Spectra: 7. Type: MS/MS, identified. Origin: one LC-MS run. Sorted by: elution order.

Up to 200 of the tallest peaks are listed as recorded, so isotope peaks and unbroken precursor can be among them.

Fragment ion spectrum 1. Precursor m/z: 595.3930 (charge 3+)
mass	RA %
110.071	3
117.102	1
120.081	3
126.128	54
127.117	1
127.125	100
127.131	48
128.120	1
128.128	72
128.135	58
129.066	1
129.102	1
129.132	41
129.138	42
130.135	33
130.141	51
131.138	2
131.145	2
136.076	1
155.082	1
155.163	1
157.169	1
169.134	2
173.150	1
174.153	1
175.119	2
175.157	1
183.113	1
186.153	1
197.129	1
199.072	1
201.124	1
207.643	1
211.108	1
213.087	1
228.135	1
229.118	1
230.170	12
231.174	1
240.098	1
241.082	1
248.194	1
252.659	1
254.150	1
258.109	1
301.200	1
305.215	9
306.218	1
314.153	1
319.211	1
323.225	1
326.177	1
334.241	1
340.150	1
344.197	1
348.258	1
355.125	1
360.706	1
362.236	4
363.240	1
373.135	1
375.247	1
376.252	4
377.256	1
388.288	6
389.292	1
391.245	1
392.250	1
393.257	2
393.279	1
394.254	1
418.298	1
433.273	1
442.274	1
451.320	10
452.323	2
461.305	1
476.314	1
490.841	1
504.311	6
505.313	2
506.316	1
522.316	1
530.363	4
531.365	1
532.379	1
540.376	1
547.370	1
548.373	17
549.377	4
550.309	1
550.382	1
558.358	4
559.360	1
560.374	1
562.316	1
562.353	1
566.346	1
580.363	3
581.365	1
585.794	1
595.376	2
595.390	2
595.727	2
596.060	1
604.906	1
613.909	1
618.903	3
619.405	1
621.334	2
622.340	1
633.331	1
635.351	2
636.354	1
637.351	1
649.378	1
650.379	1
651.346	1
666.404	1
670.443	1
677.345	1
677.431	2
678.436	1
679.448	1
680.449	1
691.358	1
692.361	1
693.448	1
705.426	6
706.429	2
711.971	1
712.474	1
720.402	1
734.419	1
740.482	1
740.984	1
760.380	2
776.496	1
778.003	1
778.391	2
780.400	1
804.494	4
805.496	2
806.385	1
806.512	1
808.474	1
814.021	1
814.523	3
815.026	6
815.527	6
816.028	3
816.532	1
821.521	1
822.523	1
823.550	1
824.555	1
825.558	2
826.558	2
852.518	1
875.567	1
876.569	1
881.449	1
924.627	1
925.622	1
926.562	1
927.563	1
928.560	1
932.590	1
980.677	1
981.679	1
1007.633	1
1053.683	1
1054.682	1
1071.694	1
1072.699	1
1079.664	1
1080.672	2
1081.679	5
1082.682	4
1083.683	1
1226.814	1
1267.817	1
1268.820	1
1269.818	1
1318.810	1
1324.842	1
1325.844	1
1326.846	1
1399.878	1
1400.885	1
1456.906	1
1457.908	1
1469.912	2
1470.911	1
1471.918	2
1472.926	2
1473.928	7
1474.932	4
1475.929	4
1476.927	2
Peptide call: (+304.21)-GPVFVK(+304.21)PK(+304.21) (99%)
Bond coverage: 6 of 7
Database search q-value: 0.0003
Identified fragments: 120.08 [immonium F] | 126.13 [tag reporter] | 127.13 [tag reporter] | 127.13 [tag reporter] | 128.13 [tag reporter] | 128.14 [tag reporter] | 129.13 [tag reporter] | 129.14 [tag reporter] | 130.14 [tag reporter] | 130.14 [tag reporter] | 131.14 [tag reporter] | 131.15 [tag reporter] | 305.22 [tag ion] | 306.22 [tag ion 13C] | 334.24 [a1] | 344.20 [internal PVF] | 362.24 [b1] | 363.24 [b1 13C] | 451.32 [y1] | 452.32 [y1 13C] | 490.84 [y3++] | 530.36 [a3] | 531.37 [a3 13C] | 540.38 [y4++] | 548.37 [y2] | 549.38 [y2 13C] | 550.38 [y2 13C2] | 558.36 [b3] | 559.36 [b3 13C] | 595.39 [p+++] | 595.73 [p+++ 13C] | 596.06 [p+++ 13C2] | 613.91 [y5++] | 618.90 [b6++] | 619.41 [b6++ 13C] | 677.43 [a4] | 678.44 [a4 13C] | 679.45 [internal FVK(+304.21)] | 680.45 [internal FVK(+304.21) 13C] | 705.43 [b4] | 706.43 [b4 13C] | 711.97 [y7++] | 712.47 [y7++ 13C] | 776.50 [a5] | 804.49 [b5] | 805.50 [b5 13C] | 875.57 [internal PVFVK(+304.21)] | 876.57 [internal PVFVK(+304.21) 13C] | 980.68 [y3] | 981.68 [y3 13C] | 1226.81 [y5]

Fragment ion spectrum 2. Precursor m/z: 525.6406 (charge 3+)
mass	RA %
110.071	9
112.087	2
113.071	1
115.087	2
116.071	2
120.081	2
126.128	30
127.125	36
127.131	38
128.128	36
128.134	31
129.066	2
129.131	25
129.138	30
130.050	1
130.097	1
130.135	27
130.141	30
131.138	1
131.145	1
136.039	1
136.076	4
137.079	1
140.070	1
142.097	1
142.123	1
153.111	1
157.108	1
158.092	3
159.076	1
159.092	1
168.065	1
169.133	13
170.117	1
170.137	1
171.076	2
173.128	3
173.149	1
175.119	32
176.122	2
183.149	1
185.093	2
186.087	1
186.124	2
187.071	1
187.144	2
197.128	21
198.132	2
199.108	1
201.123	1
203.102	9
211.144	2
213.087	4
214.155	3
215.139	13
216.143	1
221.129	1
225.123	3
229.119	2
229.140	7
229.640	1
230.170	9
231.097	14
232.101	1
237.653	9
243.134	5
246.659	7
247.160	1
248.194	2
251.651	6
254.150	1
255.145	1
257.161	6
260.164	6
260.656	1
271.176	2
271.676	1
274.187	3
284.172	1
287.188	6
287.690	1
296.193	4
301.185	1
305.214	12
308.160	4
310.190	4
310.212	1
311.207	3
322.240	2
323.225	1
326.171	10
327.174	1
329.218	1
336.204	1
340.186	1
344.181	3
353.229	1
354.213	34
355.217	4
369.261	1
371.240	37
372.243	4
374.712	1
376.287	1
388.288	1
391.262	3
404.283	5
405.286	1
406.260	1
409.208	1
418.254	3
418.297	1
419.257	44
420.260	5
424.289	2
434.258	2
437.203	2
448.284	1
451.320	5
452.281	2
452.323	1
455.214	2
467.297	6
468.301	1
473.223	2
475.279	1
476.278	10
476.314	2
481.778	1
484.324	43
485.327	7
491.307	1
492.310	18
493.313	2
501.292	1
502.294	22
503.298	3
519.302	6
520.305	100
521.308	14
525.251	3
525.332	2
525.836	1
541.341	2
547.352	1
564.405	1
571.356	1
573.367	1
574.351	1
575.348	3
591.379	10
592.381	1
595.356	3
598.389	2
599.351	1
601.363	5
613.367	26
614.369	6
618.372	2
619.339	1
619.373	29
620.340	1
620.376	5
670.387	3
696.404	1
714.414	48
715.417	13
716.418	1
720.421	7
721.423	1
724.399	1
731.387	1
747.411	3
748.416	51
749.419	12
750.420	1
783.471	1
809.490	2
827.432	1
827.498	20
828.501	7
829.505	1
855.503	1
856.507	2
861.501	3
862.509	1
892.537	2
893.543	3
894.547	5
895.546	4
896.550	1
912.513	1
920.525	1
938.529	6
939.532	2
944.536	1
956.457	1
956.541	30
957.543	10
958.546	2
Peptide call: (+304.21)-NTVEITELPVR (99%)
Bond coverage: 10 of 10
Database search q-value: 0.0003
Identified fragments: 112.09 [immonium R-NH3] | 126.13 [tag reporter] | 127.13 [tag reporter] | 127.13 [tag reporter] | 128.13 [tag reporter] | 128.13 [tag reporter] | 129.13 [tag reporter] | 129.14 [tag reporter] | 130.14 [tag reporter] | 130.14 [tag reporter] | 131.14 [tag reporter] | 131.15 [tag reporter] | 157.11 [y1-H2O] | 158.09 [y1-NH3] | 169.13 [internal PV-CO] | 170.14 [internal PV-CO 13C] | 173.13 [internal TV-CO] | 175.12 [y1] | 176.12 [y1 13C] | 183.15 [internal LP-CO] | 186.12 [y3++] | 187.14 [internal IT-CO] | 197.13 [internal PV] | 198.13 [internal PV 13C] | 201.12 [internal TV] | 203.10 [internal TE-CO] | 211.14 [internal LP] | 213.09 [internal TE-H2O] | 215.14 [internal IT] | 216.14 [internal IT 13C] | 225.12 [internal EI-H2O] | 229.12 [internal VE] | 231.10 [internal TE] | 232.10 [internal TE 13C] | 243.13 [internal EI] | 257.16 [y2-NH3] | 274.19 [y2] | 305.21 [tag ion] | 310.21 [internal LPV] | 326.17 [internal EIT-H2O] | 327.17 [internal EIT-H2O 13C] | 340.19 [internal ELP] | 344.18 [internal EIT] | 353.23 [y3-H2O] | 354.21 [y3-NH3] | 355.22 [y3-NH3 13C] | 371.24 [y3] | 372.24 [y3 13C] | 391.26 [a1] | 419.26 [b1] | 420.26 [b1 13C] | 467.30 [y4-NH3] | 468.30 [y4-NH3 13C] | 473.22 [internal EITE] | 484.32 [y4] | 485.33 [y4 13C] | 492.31 [a2] | 493.31 [a2 13C] | 502.29 [b2-H2O] | 503.30 [b2-H2O 13C] | 519.30 [y9-H2O++] | 520.31 [b2] | 521.31 [b2 13C] | 591.38 [a3] | 592.38 [a3 13C] | 595.36 [y5-H2O] | 601.36 [b3-H2O] | 613.37 [y5] | 614.37 [y5 13C] | 619.37 [b3] | 620.38 [b3 13C] | 696.40 [y6-H2O] | 714.41 [y6] | 715.42 [y6 13C] | 716.42 [y6 13C2] | 720.42 [a4] | 721.42 [a4 13C] | 731.39 [b4-NH3] | 748.42 [b4] | 749.42 [b4 13C] | 750.42 [b4 13C2] | 809.49 [y7-H2O] | 827.50 [y7] | 828.50 [y7 13C] | 829.51 [y7 13C2] | 861.50 [b5] | 862.51 [b5 13C] | 938.53 [y8-H2O] | 939.53 [y8-H2O 13C] | 944.54 [b6-H2O] | 956.54 [y8] | 957.54 [y8 13C] | 958.55 [y8 13C2]

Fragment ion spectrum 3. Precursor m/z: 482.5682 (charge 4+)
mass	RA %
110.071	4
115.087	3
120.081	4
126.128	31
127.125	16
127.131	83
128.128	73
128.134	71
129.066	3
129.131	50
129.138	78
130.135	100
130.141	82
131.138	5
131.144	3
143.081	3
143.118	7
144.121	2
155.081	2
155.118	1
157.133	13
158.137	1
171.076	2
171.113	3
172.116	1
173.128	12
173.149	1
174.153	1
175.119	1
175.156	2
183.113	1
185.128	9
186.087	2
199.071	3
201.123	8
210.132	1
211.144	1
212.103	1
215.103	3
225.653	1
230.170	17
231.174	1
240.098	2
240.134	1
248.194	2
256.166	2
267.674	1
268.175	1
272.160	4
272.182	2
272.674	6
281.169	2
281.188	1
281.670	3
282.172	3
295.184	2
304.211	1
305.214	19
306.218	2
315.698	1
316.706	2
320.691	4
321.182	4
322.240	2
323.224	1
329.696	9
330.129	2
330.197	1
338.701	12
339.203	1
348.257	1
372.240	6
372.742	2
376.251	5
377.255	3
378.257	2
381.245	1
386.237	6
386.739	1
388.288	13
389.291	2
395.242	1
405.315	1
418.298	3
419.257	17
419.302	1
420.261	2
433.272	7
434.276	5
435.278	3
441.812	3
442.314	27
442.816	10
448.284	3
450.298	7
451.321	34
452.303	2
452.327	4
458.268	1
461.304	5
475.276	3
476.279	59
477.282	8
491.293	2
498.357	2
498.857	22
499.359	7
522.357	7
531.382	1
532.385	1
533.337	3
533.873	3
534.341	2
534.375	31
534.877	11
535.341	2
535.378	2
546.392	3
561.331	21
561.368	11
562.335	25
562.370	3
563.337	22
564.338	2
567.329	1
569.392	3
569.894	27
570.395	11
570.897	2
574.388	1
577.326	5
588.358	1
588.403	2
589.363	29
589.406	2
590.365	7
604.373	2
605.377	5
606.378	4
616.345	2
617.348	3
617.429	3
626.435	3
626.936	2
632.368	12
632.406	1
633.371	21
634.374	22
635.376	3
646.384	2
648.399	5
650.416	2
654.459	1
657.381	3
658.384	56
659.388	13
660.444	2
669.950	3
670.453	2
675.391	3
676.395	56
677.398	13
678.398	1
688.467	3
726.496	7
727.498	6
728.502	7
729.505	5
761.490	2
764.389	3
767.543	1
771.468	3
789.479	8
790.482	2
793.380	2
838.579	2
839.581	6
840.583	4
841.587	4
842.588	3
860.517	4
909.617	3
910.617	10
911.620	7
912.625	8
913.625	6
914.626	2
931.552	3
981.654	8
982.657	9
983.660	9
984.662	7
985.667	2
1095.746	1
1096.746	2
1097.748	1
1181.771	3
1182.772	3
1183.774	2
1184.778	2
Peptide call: (+304.21)-NGLSLAALK(+304.21)K(+304.21) (99%)
Bond coverage: 9 of 9
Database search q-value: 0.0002
Identified fragments: 115.09 [internal AA-CO] | 126.13 [tag reporter] | 127.13 [tag reporter] | 127.13 [tag reporter] | 128.13 [tag reporter] | 128.13 [tag reporter] | 129.13 [tag reporter] | 129.14 [tag reporter] | 130.14 [tag reporter] | 130.14 [tag reporter] | 131.14 [tag reporter] | 131.14 [tag reporter] | 143.08 [internal AA] | 143.12 [internal GL-CO] | 144.12 [internal GL-CO 13C] | 157.13 [internal LA-CO] | 158.14 [internal LA-CO 13C] | 171.11 [internal GL] | 173.13 [internal LS-CO] | 183.11 [internal LS-H2O] | 185.13 [internal LA] | 201.12 [internal LS] | 256.17 [internal LAA] | 272.16 [internal SLA] | 305.21 [tag ion] | 306.22 [tag ion 13C] | 419.26 [b1] | 420.26 [b1 13C] | 442.31 [y2++] | 442.82 [y2++ 13C] | 448.28 [a2] | 451.32 [y1] | 452.33 [y1 13C] | 458.27 [b2-H2O] | 476.28 [b2] | 477.28 [b2 13C] | 498.86 [y3++] | 499.36 [y3++ 13C] | 534.38 [y4++] | 534.88 [y4++ 13C] | 535.38 [y4++ 13C2] | 546.39 [internal LK(+304.21)] | 561.37 [a3] | 562.37 [a3 13C] | 569.89 [y5++] | 570.40 [y5++ 13C] | 570.90 [y5++ 13C2] | 589.36 [b3] | 590.37 [b3 13C] | 617.43 [internal ALK(+304.21)] | 626.44 [y6++] | 626.94 [y6++ 13C] | 648.40 [a4] | 658.38 [b4-H2O] | 659.39 [b4-H2O 13C] | 669.95 [y7++] | 670.45 [y7++ 13C] | 676.40 [b4] | 677.40 [b4 13C] | 678.40 [b4 13C2] | 688.47 [internal AALK(+304.21)] | 726.50 [y8++] | 771.47 [b5-H2O] | 789.48 [b5] | 790.48 [b5 13C] | 860.52 [b6] | 931.55 [b7]

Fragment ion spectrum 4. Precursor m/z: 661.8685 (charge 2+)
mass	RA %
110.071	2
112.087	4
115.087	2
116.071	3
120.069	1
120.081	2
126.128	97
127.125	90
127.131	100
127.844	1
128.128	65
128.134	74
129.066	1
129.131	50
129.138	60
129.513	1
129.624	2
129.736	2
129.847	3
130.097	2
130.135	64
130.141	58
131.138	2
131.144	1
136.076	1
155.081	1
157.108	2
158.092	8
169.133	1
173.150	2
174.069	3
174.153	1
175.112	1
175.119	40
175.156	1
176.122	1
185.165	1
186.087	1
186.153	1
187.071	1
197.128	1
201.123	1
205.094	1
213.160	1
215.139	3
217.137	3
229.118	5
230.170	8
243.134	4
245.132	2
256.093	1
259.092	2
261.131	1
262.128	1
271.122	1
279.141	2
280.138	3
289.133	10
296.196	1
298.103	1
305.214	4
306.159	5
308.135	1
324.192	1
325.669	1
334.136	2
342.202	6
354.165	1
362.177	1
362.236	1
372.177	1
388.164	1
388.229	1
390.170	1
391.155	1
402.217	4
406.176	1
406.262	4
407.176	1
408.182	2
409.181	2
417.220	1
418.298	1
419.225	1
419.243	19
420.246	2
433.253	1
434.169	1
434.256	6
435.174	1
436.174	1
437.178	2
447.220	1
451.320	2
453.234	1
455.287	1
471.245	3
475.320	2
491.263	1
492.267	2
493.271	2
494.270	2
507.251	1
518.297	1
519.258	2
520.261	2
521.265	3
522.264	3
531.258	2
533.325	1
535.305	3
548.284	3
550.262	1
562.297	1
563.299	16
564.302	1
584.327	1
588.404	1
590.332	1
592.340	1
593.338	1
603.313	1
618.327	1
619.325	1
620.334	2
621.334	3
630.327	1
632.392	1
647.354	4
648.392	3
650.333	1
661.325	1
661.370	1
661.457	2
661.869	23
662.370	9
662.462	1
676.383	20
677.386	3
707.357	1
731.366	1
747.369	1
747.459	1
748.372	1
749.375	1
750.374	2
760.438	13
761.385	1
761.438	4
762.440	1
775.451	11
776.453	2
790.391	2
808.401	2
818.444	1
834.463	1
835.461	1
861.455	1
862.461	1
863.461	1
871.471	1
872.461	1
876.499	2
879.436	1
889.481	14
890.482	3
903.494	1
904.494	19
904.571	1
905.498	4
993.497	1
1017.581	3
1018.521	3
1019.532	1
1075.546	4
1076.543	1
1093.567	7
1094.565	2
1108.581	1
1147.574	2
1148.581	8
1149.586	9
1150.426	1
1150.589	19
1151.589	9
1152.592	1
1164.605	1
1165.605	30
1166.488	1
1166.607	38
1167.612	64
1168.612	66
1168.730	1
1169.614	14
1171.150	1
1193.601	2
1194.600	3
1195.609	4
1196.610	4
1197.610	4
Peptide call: (+304.21)-EEIVELMR (99%)
Bond coverage: 7 of 7
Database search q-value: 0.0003
Identified fragments: 112.09 [immonium R-NH3] | 126.13 [tag reporter] | 127.13 [tag reporter] | 127.13 [tag reporter] | 128.13 [tag reporter] | 128.13 [tag reporter] | 129.13 [tag reporter] | 129.14 [tag reporter] | 130.14 [tag reporter] | 130.14 [tag reporter] | 131.14 [tag reporter] | 131.14 [tag reporter] | 157.11 [y1-H2O] | 158.09 [y1-NH3] | 175.12 [y1] | 176.12 [y1 13C] | 289.13 [y2-NH3] | 305.21 [tag ion] | 306.16 [y2] | 324.19 [internal EIV-H2O] | 342.20 [internal EIV] | 402.22 [y3-NH3] | 406.26 [a1] | 419.24 [y3] | 420.25 [y3 13C] | 434.26 [b1] | 455.29 [internal IVEL] | 471.25 [internal EIVE] | 531.26 [y4-NH3] | 535.31 [a2] | 548.28 [y4] | 563.30 [b2] | 564.30 [b2 13C] | 630.33 [y5-NH3] | 647.35 [y5] | 648.39 [a3] | 661.87 [p++] | 662.37 [p++ 13C] | 676.38 [b3] | 677.39 [b3 13C] | 747.46 [a4] | 760.44 [y6] | 761.44 [y6 13C] | 762.44 [y6 13C2] | 775.45 [b4] | 776.45 [b4 13C] | 871.47 [y7-H2O] | 872.46 [y7-NH3] | 876.50 [a5] | 889.48 [y7] | 890.48 [y7 13C] | 904.49 [b5] | 905.50 [b5 13C] | 1017.58 [b6]

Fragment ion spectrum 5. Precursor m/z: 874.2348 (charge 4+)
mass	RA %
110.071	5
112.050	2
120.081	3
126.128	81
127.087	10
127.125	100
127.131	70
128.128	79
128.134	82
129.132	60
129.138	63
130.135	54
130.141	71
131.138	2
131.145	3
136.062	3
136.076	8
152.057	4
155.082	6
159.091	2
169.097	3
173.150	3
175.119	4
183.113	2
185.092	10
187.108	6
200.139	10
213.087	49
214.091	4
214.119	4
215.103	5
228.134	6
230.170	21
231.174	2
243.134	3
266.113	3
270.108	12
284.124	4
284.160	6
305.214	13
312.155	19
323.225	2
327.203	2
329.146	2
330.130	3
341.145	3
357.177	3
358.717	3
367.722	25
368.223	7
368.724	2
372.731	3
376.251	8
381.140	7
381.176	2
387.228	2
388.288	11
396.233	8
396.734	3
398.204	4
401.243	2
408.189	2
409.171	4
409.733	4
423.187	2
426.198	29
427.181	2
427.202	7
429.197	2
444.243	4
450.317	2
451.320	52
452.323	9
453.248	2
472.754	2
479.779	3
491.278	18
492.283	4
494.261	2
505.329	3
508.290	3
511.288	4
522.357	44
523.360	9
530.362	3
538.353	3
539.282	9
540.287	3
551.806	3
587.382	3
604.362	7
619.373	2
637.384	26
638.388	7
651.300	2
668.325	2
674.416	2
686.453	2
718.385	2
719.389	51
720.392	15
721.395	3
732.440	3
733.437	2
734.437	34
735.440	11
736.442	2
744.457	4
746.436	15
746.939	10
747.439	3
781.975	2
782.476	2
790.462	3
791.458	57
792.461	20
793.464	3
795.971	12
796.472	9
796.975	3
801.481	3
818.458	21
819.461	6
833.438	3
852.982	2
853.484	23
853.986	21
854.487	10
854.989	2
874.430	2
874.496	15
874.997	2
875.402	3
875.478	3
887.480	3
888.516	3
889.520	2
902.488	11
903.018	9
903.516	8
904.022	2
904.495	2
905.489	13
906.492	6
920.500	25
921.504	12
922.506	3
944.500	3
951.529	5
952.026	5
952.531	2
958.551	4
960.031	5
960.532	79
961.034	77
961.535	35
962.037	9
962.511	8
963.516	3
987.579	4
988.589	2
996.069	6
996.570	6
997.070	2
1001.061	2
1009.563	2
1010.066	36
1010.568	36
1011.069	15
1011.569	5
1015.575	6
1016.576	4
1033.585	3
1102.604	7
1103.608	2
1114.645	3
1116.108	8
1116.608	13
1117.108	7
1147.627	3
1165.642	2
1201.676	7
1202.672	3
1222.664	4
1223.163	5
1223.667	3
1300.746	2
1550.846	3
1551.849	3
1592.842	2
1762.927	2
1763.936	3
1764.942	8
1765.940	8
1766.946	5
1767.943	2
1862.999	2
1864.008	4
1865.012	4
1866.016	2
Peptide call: (+304.21)-ADVDISGPK(+304.21)IDVTAPDVSIEEPEGK(+304.21) (90%)
Bond coverage: 10 of 24
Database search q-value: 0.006
Identified fragments: 126.13 [tag reporter] | 127.13 [tag reporter] | 127.13 [tag reporter] | 128.13 [tag reporter] | 128.13 [tag reporter] | 129.13 [tag reporter] | 129.14 [tag reporter] | 130.14 [tag reporter] | 130.14 [tag reporter] | 131.14 [tag reporter] | 131.15 [tag reporter] | 284.12 [internal APD] | 305.21 [tag ion] | 312.16 [internal PDV] | 330.13 [internal DVD] | 358.72 [y4-H2O++] | 367.72 [y4++] | 368.22 [y4++ 13C] | 368.72 [y4++ 13C2] | 376.25 [b1] | 451.32 [y1] | 452.32 [y1 13C] | 491.28 [b2] | 492.28 [b2 13C] | 587.38 [internal GPK(+304.21)] | 619.37 [y3-H2O] | 637.38 [y3] | 638.39 [y3 13C] | 674.42 [internal SGPK(+304.21)] | 734.44 [y4] | 735.44 [y4 13C] | 736.44 [y4 13C2] | 746.44 [b9++] | 746.94 [b9++ 13C] | 747.44 [b9++ 13C2] | 790.46 [a5] | 818.46 [b5] | 819.46 [b5 13C] | 887.48 [b6-H2O] | 905.49 [b6] | 906.49 [b6 13C] | 944.50 [b7-H2O] | 962.51 [b7] | 963.52 [b7 13C] | 996.07 [b14++] | 996.57 [b14++ 13C] | 997.07 [b14++ 13C2]

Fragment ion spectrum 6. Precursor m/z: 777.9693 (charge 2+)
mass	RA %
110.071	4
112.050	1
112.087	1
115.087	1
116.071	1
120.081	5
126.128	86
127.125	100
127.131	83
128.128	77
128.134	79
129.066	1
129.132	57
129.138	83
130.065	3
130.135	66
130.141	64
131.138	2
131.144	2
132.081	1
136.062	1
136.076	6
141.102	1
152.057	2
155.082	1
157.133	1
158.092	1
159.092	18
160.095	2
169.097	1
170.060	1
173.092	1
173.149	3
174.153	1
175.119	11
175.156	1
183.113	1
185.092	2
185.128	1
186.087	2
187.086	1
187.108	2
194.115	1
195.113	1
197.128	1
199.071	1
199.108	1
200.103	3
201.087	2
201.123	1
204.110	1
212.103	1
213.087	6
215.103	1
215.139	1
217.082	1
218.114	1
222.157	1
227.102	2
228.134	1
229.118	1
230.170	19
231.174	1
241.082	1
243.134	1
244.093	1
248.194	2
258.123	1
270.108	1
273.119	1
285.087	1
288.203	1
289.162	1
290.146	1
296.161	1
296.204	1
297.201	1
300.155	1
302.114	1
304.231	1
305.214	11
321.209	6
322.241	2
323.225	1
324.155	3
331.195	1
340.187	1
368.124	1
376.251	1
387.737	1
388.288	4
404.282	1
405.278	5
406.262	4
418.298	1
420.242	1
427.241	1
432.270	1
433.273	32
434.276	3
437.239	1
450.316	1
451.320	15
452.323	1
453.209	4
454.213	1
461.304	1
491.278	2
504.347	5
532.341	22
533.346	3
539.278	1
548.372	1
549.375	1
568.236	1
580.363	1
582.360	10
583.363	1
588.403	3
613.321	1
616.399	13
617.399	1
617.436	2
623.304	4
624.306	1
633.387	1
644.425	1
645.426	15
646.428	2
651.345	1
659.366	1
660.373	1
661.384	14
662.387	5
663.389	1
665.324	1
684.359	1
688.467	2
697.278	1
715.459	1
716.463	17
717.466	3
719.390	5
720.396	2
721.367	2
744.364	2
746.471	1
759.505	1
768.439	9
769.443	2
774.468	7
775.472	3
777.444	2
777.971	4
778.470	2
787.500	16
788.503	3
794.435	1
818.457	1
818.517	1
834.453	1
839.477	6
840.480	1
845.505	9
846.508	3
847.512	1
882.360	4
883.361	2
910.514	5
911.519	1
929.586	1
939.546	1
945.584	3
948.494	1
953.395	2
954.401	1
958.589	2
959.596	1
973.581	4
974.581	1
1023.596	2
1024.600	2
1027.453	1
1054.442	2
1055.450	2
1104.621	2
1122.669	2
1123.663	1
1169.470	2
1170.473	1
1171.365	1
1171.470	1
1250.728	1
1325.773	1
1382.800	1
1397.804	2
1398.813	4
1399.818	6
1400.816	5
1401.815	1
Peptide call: (+304.21)-QVLAAWMK(+304.21) (99%)
Bond coverage: 7 of 7
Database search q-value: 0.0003
Identified fragments: 126.13 [tag reporter] | 127.13 [tag reporter] | 127.13 [tag reporter] | 128.13 [tag reporter] | 128.13 [tag reporter] | 129.13 [tag reporter] | 129.14 [tag reporter] | 130.14 [tag reporter] | 130.14 [tag reporter] | 131.14 [tag reporter] | 131.14 [tag reporter] | 157.13 [internal LA-CO] | 159.09 [immonium W] | 160.10 [immonium W 13C] | 185.13 [internal LA] | 258.12 [internal AW] | 305.21 [tag ion] | 405.28 [a1] | 420.24 [y4++] | 433.27 [b1] | 434.28 [b1 13C] | 451.32 [y1] | 452.32 [y1 13C] | 504.35 [a2] | 532.34 [b2] | 533.35 [b2 13C] | 582.36 [y2] | 583.36 [y2 13C] | 617.44 [a3] | 645.43 [b3] | 646.43 [b3 13C] | 688.47 [a4] | 716.46 [b4] | 717.47 [b4 13C] | 759.51 [a5] | 768.44 [y3] | 769.44 [y3 13C] | 777.97 [p++] | 778.47 [p++ 13C] | 787.50 [b5] | 788.50 [b5 13C] | 839.48 [y4] | 840.48 [y4 13C] | 910.51 [y5] | 911.52 [y5 13C] | 945.58 [a6] | 973.58 [b6] | 974.58 [b6 13C] | 1023.60 [y6] | 1024.60 [y6 13C] | 1104.62 [b7] | 1122.67 [y7] | 1123.66 [y7 13C]

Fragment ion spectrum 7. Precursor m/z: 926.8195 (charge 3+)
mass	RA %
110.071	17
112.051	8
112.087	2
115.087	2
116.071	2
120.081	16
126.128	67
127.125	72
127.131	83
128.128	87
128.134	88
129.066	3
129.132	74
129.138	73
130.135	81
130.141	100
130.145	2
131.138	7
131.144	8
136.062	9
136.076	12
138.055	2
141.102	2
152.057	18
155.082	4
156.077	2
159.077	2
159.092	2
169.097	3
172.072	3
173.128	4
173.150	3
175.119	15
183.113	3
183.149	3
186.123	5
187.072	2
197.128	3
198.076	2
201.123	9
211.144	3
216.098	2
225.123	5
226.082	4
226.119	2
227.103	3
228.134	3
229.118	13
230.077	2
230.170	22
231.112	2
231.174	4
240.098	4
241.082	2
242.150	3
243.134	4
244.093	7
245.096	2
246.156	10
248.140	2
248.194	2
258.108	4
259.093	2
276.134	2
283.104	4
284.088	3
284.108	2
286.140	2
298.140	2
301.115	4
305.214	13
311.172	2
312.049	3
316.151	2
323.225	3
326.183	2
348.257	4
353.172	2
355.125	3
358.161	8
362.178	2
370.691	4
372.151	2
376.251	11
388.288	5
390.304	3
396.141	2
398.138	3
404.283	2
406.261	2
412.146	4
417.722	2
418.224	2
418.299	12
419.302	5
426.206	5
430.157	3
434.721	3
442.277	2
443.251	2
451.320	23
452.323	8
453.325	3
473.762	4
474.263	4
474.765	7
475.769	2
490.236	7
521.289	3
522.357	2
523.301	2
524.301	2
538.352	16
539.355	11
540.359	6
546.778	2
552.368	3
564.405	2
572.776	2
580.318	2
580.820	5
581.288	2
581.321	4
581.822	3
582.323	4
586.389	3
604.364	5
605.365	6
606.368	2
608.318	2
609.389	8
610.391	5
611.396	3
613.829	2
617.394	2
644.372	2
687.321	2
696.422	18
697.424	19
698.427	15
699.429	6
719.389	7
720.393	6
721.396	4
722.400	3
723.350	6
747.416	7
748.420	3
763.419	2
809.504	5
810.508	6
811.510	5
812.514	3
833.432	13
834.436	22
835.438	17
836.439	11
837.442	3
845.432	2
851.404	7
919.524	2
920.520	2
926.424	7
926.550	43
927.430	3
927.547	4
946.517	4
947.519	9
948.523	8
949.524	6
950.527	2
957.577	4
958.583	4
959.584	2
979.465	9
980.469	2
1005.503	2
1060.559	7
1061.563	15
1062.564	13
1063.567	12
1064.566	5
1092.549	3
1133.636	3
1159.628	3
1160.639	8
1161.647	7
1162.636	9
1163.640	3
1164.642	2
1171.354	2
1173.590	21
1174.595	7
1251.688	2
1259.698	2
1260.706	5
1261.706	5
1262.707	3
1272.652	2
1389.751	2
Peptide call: (+304.21)-TDSDQQISILTVPAEEPGTFAVR (90%)
Bond coverage: 12 of 22
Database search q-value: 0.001
Identified fragments: 112.09 [immonium R-NH3] | 120.08 [immonium F] | 126.13 [tag reporter] | 127.13 [tag reporter] | 127.13 [tag reporter] | 128.13 [tag reporter] | 128.13 [tag reporter] | 129.13 [tag reporter] | 129.14 [tag reporter] | 130.14 [tag reporter] | 130.14 [tag reporter] | 130.15 [tag reporter] | 131.14 [tag reporter] | 131.14 [tag reporter] | 175.12 [y1] | 305.21 [tag ion] | 406.26 [b1] | 521.29 [b2] | 608.32 [b3] | 723.35 [b4] | 747.42 [y7] | 748.42 [y7 13C] | 851.40 [b5] | 979.47 [b6] | 980.47 [b6 13C] | 1005.50 [y9] | 1092.55 [b7] | 1173.59 [y11] | 1174.60 [y11 13C] | 1272.65 [y12]

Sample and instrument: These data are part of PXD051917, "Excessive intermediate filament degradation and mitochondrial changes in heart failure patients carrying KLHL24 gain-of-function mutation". The sample derives from Homo sapiens. The digestion used trypsin. Spectra were acquired by HCD fragmentation; the instrument was Orbitrap Exploris 480.